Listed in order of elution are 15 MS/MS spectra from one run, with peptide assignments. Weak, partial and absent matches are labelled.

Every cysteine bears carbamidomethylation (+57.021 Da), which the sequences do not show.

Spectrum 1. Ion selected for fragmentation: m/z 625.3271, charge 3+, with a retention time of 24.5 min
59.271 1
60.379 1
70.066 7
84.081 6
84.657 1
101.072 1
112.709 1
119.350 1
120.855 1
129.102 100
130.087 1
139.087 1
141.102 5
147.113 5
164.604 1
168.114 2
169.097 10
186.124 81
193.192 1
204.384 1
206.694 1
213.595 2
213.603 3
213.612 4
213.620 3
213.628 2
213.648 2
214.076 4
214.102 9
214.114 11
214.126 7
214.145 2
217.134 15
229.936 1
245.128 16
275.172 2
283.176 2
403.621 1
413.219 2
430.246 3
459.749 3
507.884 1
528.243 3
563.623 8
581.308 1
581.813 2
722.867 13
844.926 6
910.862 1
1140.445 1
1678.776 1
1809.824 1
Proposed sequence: GKPFPADKDGDKETLQK
Est. probability: 90%
Other possibilities: none close
Peak labels: [(70.066, "immonium P"), (84.081, "immonium K-NH3"), (101.072, "immonium Q"), (129.102, "y(1)-H2O"), (130.087, "y(1)-NH3"), (147.113, "y(1)"), (168.114, "b(2)-H2O"), (169.097, "b(2)-NH3"), (186.124, "b(2)"), (275.172, "y(2)"), (283.176, "b(3)"), (413.219, "b(4)-NH3"), (430.246, "b(4)"), (459.749, "y(8)^2"), (528.243, "int(PFPAD)"), (563.623, "y(15)^3"), (581.308, "y(10)^2"), (581.813, "y(10)^2 13C"), (722.867, "y(13)^2"), (844.926, "y(15)^2")]

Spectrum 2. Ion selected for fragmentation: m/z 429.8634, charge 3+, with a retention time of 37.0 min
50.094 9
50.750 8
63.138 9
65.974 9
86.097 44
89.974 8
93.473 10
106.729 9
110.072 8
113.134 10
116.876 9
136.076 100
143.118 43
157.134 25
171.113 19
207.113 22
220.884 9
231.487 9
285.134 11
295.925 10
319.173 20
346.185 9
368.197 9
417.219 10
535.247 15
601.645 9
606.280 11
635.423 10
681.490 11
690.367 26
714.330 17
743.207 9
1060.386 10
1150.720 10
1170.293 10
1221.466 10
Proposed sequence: YAFHYASESGR
Est. probability: 90%
Other possibilities: none close
Peak labels: [(110.072, "immonium H"), (136.076, "immonium Y"), (207.113, "a(2)"), (319.173, "y(3)"), (535.247, "y(5)"), (606.280, "y(6)")]

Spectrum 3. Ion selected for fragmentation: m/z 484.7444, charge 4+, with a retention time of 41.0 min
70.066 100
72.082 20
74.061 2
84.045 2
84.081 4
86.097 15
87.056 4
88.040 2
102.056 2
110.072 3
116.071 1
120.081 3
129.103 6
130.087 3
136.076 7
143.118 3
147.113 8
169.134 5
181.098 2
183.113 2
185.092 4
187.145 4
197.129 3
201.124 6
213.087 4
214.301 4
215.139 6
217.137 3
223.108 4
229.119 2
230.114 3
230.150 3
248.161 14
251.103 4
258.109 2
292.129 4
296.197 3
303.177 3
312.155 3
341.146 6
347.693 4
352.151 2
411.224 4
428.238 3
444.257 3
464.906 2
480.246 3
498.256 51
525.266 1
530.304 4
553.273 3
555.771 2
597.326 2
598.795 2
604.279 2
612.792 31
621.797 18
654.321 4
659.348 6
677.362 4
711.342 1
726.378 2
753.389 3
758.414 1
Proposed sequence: EVAHNITHPENPVSYTK
Est. probability: 90%
Other possibilities: none close
Peak labels: [(70.066, "immonium P"), (72.082, "immonium V"), (74.061, "y(1)^2"), (84.045, "immonium E-H2O"), (84.081, "immonium K-NH3"), (86.097, "immonium L/I"), (87.056, "immonium N"), (102.056, "a(1)"), (110.072, "immonium H"), (116.071, "y(2)-NH3^2"), (129.103, "y(1)-H2O"), (130.087, "y(1)-NH3"), (136.076, "immonium Y"), (147.113, "y(1)"), (169.134, "int(PV-CO)"), (187.145, "int(IT-CO)"), (197.129, "int(PV)"), (201.124, "a(2)"), (215.139, "int(IT)"), (223.108, "int(SY-CO)"), (229.119, "b(2)"), (230.150, "y(2)-H2O"), (248.161, "y(2)"), (251.103, "int(SY)"), (341.146, "int(PEN)"), (347.693, "y(6)^2"), (352.151, "int(SYT)"), (411.224, "y(3)"), (480.246, "b(13)^3"), (498.256, "y(4)"), (555.771, "b(10)-H2O^2"), (597.326, "y(5)"), (612.792, "b(11)-H2O^2"), (621.797, "b(11)^2"), (711.342, "b(13)-NH3^2")]

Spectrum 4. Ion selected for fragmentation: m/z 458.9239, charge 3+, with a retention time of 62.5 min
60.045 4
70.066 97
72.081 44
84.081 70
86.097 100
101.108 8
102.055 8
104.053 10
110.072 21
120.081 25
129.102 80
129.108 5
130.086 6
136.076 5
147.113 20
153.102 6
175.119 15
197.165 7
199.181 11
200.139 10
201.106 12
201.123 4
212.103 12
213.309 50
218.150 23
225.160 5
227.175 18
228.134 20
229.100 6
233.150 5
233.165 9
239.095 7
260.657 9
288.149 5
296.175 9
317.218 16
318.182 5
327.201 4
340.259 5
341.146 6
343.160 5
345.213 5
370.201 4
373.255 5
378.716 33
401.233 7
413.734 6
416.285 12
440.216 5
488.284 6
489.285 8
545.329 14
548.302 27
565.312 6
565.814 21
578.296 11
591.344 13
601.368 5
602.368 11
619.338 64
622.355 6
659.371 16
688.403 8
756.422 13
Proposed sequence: MRIFAPNEVVAK
Est. probability: 99%
Other possibilities: none close
Peak labels: [(70.066, "immonium P"), (72.081, "immonium V"), (84.081, "immonium K-NH3"), (86.097, "immonium L/I"), (101.108, "immonium K"), (102.055, "immonium E"), (104.053, "immonium M"), (120.081, "immonium F"), (129.102, "y(1)-H2O"), (130.086, "y(1)-NH3"), (147.113, "y(1)"), (200.139, "y(2)-H2O"), (201.123, "b(3)^2"), (212.103, "int(PN)"), (218.150, "y(2)"), (288.149, "b(2)"), (317.218, "y(3)"), (341.146, "int(PNE)"), (343.160, "int(NEV)"), (370.201, "y(7)-NH3^2"), (378.716, "y(7)^2"), (401.233, "b(3)"), (416.285, "y(4)"), (440.216, "int(PNEV)"), (545.329, "y(5)"), (548.302, "b(4)"), (591.344, "a(5)"), (619.338, "b(5)"), (622.355, "y(11)^2"), (659.371, "y(6)"), (756.422, "y(7)")]

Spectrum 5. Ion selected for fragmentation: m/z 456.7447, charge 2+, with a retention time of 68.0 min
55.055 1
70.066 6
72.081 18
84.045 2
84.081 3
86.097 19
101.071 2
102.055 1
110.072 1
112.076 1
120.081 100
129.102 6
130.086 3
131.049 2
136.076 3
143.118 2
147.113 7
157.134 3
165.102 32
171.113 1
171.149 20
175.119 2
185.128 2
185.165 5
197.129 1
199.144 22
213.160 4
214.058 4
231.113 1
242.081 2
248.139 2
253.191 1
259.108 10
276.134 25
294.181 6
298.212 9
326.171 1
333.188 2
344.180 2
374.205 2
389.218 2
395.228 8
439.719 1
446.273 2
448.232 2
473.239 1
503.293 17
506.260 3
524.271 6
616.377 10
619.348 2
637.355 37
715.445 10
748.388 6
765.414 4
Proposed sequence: FQLETFK
Est. probability: 99%
Other possibilities: none close
Peak labels: [(84.045, "immonium E-H2O"), (84.081, "immonium K-NH3"), (86.097, "immonium L/I"), (101.071, "immonium Q"), (102.055, "immonium E"), (120.081, "immonium F"), (129.102, "y(1)-H2O"), (130.086, "y(1)-NH3"), (147.113, "y(1)"), (248.139, "a(2)"), (259.108, "b(2)-NH3"), (276.134, "b(2)"), (294.181, "y(2)"), (326.171, "int(LET-H2O)"), (344.180, "int(LET)"), (374.205, "y(6)-H2O^2"), (389.218, "b(3)"), (395.228, "y(3)"), (448.232, "prec-NH3^2"), (506.260, "y(4)-H2O"), (524.271, "y(4)"), (619.348, "y(5)-H2O"), (637.355, "y(5)"), (748.388, "y(6)-NH3"), (765.414, "y(6)")]
Another precursor seems to contribute: VVVLGLTGR/2 at m/z 457.29, with y(1) 175.119, b(2) 199.144, b(3) 298.212, y(3) 333.188, y(4) 446.273, y(5) 503.293, y(6) 616.377, y(7) 715.445

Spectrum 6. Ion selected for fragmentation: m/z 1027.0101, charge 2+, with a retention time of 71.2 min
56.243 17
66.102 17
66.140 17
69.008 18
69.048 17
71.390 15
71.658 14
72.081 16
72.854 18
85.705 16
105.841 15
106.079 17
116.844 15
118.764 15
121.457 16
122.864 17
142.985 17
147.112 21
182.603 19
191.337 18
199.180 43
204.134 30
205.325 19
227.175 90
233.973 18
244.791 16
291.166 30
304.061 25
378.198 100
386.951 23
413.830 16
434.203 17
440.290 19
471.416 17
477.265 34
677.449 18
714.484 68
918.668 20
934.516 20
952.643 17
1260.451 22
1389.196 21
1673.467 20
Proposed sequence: LIVNGNYTAESGEEVVSSGK
Est. probability: 90%
Other possibilities: none close
Peak labels: [(72.081, "immonium V"), (147.112, "y(1)"), (199.180, "a(2)"), (204.134, "y(2)"), (227.175, "b(2)"), (291.166, "y(3)"), (378.198, "y(4)"), (440.290, "b(4)"), (477.265, "y(5)")]

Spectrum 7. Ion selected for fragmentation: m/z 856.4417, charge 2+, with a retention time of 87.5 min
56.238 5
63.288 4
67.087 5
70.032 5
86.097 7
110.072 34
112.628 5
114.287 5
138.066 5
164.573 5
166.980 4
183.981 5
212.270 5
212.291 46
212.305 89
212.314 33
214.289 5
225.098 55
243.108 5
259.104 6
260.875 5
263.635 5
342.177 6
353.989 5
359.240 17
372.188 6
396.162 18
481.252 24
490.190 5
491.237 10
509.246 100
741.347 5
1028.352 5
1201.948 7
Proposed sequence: HSGNIPLDQIYDIAR
Est. probability: 90%
Other possibilities: none close
Peak labels: [(86.097, "immonium L/I"), (110.072, "immonium H"), (225.098, "b(2)"), (259.104, "int(SGN)"), (359.240, "y(3)"), (372.188, "int(SGNI)"), (396.162, "b(4)"), (481.252, "a(5)"), (491.237, "b(5)-H2O"), (509.246, "b(5)")]

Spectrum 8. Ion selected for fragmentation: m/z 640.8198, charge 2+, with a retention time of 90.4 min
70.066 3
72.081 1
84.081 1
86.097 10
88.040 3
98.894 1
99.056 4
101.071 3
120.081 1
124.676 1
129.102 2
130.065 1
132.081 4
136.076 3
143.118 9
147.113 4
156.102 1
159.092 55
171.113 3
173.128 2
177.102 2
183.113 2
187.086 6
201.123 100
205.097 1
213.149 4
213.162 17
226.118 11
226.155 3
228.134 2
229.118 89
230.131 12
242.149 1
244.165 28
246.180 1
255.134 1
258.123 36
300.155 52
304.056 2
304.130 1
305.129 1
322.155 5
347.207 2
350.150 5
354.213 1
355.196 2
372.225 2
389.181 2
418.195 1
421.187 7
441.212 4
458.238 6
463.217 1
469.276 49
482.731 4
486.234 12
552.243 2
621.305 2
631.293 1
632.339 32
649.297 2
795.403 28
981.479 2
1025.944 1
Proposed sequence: DIAWYYPQPK
Est. probability: 99%
Other possibilities: none close
Peak labels: [(70.066, "immonium P"), (84.081, "immonium K-NH3"), (86.097, "immonium L/I"), (88.040, "a(1)"), (101.071, "immonium Q"), (129.102, "y(1)-H2O"), (136.076, "immonium Y"), (147.113, "y(1)"), (159.092, "immonium W"), (201.123, "a(2)"), (226.118, "int(PQ)"), (226.155, "y(2)-H2O"), (229.118, "b(2)"), (230.131, "int(AW-CO)"), (244.165, "y(2)"), (258.123, "int(AW)"), (300.155, "b(3)"), (322.155, "int(WY-CO)"), (350.150, "int(WY)"), (354.213, "y(3)-H2O"), (355.196, "y(3)-NH3"), (372.225, "y(3)"), (389.181, "int(YPQ)"), (421.187, "int(AWY)"), (458.238, "a(4)"), (469.276, "y(4)"), (482.731, "y(7)-NH3^2"), (486.234, "b(4)"), (552.243, "int(YYPQ)"), (621.305, "a(5)"), (632.339, "y(5)"), (649.297, "b(5)"), (795.403, "y(6)"), (981.479, "y(7)")]

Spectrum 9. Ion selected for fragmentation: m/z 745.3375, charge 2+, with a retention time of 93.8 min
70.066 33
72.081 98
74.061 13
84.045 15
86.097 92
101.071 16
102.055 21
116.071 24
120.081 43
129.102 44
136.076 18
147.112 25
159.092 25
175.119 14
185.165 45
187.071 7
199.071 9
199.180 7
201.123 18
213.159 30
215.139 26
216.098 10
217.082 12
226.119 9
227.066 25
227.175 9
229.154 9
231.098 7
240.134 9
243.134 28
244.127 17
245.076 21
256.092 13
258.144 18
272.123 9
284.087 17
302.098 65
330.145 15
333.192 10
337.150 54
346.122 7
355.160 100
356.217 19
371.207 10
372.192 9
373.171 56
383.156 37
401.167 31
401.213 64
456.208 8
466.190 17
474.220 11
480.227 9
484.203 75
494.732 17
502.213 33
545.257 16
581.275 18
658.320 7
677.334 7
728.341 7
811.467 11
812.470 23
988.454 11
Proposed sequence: EDGVTPYFTM(ox)WK
Est. probability: 99%
Other possibilities: none close
Peak labels: [(70.066, "immonium P"), (72.081, "immonium V"), (74.061, "immonium T"), (84.045, "immonium E-H2O"), (102.055, "a(1)"), (120.081, "immonium F"), (129.102, "y(1)-H2O"), (136.076, "immonium Y"), (147.112, "y(1)"), (159.092, "immonium W"), (201.123, "int(VT)"), (217.082, "a(2)"), (227.066, "b(2)-H2O"), (240.134, "int(GVT-H2O)"), (245.076, "b(2)"), (258.144, "int(GVT)"), (272.123, "int(DGV)"), (284.087, "b(3)-H2O"), (302.098, "b(3)"), (333.192, "y(2)"), (373.171, "a(4)"), (383.156, "b(4)-H2O"), (401.167, "b(4)"), (474.220, "a(5)"), (480.227, "y(3)"), (484.203, "b(5)-H2O"), (494.732, "y(7)^2"), (502.213, "b(5)"), (545.257, "y(8)^2"), (581.275, "y(4)"), (728.341, "y(5)"), (988.454, "y(7)")]

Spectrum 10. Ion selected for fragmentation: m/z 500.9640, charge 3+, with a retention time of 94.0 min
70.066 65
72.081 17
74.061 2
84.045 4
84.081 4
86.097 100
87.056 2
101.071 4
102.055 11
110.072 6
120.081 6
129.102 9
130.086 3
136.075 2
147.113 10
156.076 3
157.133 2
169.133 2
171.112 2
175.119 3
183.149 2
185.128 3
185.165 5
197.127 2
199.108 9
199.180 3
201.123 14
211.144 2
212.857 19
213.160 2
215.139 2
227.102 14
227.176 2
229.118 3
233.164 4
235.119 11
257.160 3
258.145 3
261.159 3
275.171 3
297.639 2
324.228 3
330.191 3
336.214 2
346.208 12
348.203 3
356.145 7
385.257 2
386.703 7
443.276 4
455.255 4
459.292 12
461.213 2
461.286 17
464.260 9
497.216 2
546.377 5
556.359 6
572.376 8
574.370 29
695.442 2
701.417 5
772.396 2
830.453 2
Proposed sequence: HPLLLPEELLAQK
Est. probability: 99%
Other possibilities: none close
Peak labels: [(70.066, "immonium P"), (74.061, "y(1)^2"), (84.045, "immonium E-H2O"), (84.081, "immonium K-NH3"), (86.097, "immonium L/I"), (101.071, "immonium Q"), (102.055, "immonium E"), (110.072, "immonium H"), (129.102, "y(1)-H2O"), (130.086, "y(1)-NH3"), (147.113, "y(1)"), (157.133, "int(LA-CO)"), (183.149, "int(PL-CO)"), (185.128, "int(LA)"), (199.108, "int(PE-CO)"), (199.180, "int(LL-CO)"), (211.144, "int(PL)"), (227.102, "int(PE)"), (227.176, "int(LL)"), (235.119, "b(2)"), (257.160, "y(2)-H2O"), (258.145, "y(2)-NH3"), (275.171, "y(2)"), (324.228, "int(PLL)"), (330.191, "b(3)-H2O"), (336.214, "b(6)^2"), (346.208, "y(3)"), (348.203, "b(3)"), (356.145, "int(PEE)"), (443.276, "b(4)-H2O"), (455.255, "y(8)-H2O^2"), (459.292, "y(4)"), (461.286, "b(4)"), (464.260, "y(8)^2"), (546.377, "a(5)"), (556.359, "b(5)-H2O"), (572.376, "y(5)"), (574.370, "b(5)"), (701.417, "y(6)"), (830.453, "y(7)")]

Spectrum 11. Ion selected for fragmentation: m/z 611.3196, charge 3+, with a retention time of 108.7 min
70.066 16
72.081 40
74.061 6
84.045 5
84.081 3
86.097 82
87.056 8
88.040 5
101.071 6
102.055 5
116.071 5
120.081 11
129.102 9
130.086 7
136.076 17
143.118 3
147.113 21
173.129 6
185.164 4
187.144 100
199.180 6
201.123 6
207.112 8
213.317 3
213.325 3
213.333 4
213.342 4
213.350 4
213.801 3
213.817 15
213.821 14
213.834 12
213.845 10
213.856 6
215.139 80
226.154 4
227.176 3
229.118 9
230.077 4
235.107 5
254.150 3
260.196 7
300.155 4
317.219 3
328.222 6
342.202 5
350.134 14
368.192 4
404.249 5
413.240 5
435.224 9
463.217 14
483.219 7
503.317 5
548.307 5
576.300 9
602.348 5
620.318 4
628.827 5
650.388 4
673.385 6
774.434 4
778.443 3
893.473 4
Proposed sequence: YADIIPGVNDTADNLLK
Est. probability: 99%
Other possibilities: none close
Peak labels: [(70.066, "immonium P"), (72.081, "immonium V"), (74.061, "y(1)^2"), (84.081, "immonium K-NH3"), (86.097, "immonium L/I"), (87.056, "immonium N"), (88.040, "immonium D"), (129.102, "y(1)-H2O"), (130.086, "y(1)-NH3"), (136.076, "immonium Y"), (147.113, "y(1)"), (187.144, "y(3)^2"), (199.180, "int(II-CO)"), (201.123, "int(DI-CO)"), (207.112, "a(2)"), (227.176, "int(II)"), (229.118, "int(DI)"), (230.077, "int(ND)"), (235.107, "b(2)"), (254.150, "int(PGV)"), (260.196, "y(2)"), (300.155, "int(ADI)"), (342.202, "int(DII)"), (350.134, "b(3)"), (368.192, "int(PGVN)"), (413.240, "int(ADII)"), (435.224, "a(4)"), (463.217, "b(4)"), (483.219, "int(PGVND)"), (548.307, "a(5)"), (576.300, "b(5)"), (602.348, "y(5)"), (620.318, "y(12)-NH3^2"), (628.827, "y(12)^2"), (673.385, "y(6)"), (774.434, "y(7)")]
Another precursor seems to contribute: TLIDQFVSGIK/2 at m/z 610.85, with b(2) 215.139, y(3) 317.219, b(3) 328.222, y(4) 404.249, y(5) 503.317, y(6) 650.388, y(7) 778.443, y(8) 893.473

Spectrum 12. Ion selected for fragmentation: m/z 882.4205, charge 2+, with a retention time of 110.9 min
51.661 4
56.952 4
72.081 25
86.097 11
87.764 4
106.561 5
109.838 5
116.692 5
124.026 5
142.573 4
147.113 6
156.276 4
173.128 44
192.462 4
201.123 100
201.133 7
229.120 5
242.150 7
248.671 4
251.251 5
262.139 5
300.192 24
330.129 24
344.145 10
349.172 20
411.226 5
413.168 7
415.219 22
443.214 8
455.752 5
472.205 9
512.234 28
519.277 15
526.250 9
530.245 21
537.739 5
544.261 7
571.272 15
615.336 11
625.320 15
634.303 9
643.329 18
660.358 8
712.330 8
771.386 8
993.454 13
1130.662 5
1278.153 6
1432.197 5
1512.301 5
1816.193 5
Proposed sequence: SLVDDLQPDFDGLSDK
Est. probability: 99%
Other possibilities: none close
Peak labels: [(72.081, "immonium V"), (86.097, "immonium L/I"), (147.113, "y(1)"), (173.128, "a(2)"), (201.123, "b(2)"), (229.120, "int(DL)"), (242.150, "int(LQ)"), (262.139, "y(2)"), (300.192, "b(3)"), (330.129, "int(VDD)"), (344.145, "int(DDL)"), (349.172, "y(3)"), (415.219, "b(4)"), (443.214, "int(LVDD)"), (472.205, "int(DDLQ)"), (512.234, "b(5)-H2O"), (519.277, "y(5)"), (530.245, "b(5)"), (615.336, "a(6)"), (625.320, "b(6)-H2O"), (634.303, "y(6)"), (643.329, "b(6)"), (771.386, "b(7)"), (993.454, "y(9)")]

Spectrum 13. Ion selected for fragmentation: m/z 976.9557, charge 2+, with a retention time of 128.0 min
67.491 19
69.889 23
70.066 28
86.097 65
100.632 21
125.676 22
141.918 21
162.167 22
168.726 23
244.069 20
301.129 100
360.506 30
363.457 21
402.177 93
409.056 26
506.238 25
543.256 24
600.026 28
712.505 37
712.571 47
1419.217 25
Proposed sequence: YHTPEETVVDMFESLR
Est. probability: 60%
Other possibilities: none close
Peak labels: [(70.066, "immonium P"), (86.097, "immonium L/I"), (301.129, "b(2)"), (402.177, "b(3)")]

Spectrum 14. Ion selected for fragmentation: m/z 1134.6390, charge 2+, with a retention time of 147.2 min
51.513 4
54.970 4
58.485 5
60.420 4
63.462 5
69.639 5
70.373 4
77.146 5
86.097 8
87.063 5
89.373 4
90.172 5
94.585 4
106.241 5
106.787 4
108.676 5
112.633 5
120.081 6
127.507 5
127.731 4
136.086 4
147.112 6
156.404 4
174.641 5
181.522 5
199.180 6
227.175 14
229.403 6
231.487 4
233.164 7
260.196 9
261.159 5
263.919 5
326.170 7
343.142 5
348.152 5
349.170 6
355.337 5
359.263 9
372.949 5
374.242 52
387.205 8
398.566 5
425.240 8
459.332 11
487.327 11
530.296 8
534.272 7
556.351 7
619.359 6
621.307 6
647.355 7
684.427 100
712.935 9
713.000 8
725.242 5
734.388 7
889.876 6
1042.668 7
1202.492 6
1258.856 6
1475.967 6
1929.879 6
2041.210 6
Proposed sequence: LLFICSPGNPTGTLIPLDVIK
Est. probability: 90%
Other possibilities: none close
Peak labels: [(86.097, "immonium L/I"), (120.081, "immonium F"), (147.112, "y(1)"), (199.180, "a(2)"), (227.175, "b(2)"), (233.164, "int(LF-CO)"), (260.196, "y(2)"), (261.159, "int(LF)"), (326.170, "int(PLD)"), (359.263, "y(3)"), (374.242, "b(3)"), (425.240, "int(PLDV)"), (459.332, "a(4)"), (487.327, "b(4)"), (534.272, "int(LFIC)"), (619.359, "a(5)"), (647.355, "b(5)"), (684.427, "y(6)"), (734.388, "b(6)")]

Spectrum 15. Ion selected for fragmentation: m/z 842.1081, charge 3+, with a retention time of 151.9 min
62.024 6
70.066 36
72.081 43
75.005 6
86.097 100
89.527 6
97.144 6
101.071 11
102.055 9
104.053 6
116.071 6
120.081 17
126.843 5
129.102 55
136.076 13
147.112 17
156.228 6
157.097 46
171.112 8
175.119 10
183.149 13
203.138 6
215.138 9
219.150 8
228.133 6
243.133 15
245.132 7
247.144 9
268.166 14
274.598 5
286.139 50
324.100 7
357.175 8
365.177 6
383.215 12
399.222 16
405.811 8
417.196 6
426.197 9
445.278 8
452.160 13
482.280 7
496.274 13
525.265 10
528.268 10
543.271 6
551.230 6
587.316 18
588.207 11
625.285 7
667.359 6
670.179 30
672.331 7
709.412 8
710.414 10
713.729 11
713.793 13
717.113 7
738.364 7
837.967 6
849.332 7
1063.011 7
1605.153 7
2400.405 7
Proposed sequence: GVELENLLDLSNEEFINLVHAR
Est. probability: 90%
Other possibilities: none close
Peak labels: [(72.081, "immonium V"), (86.097, "immonium L/I"), (102.055, "immonium E"), (120.081, "immonium F"), (129.102, "a(2)"), (157.097, "b(2)"), (175.119, "y(1)"), (215.138, "int(EL-CO)"), (228.133, "int(NL)"), (243.133, "int(EL)"), (286.139, "b(3)"), (357.175, "int(LEN)"), (383.215, "y(3)"), (399.222, "b(4)"), (482.280, "y(4)"), (528.268, "b(5)"), (625.285, "b(6)-NH3"), (709.412, "y(6)"), (738.364, "b(7)-NH3")]

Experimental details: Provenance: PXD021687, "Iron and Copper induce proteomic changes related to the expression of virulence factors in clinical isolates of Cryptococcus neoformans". Taxonomy: Cryptococcus neoformans VNI. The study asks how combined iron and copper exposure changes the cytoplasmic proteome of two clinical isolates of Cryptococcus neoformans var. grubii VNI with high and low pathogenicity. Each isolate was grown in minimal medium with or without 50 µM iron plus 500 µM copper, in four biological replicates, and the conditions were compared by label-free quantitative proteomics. The sample: strain: clinical isolate 2807 (VNI); material: cytoplasmic protein extract of yeast cells; medium: minimal medium. The protein sample was treated with trypsin for digestion. Acquisition instrument: Q Exactive HF.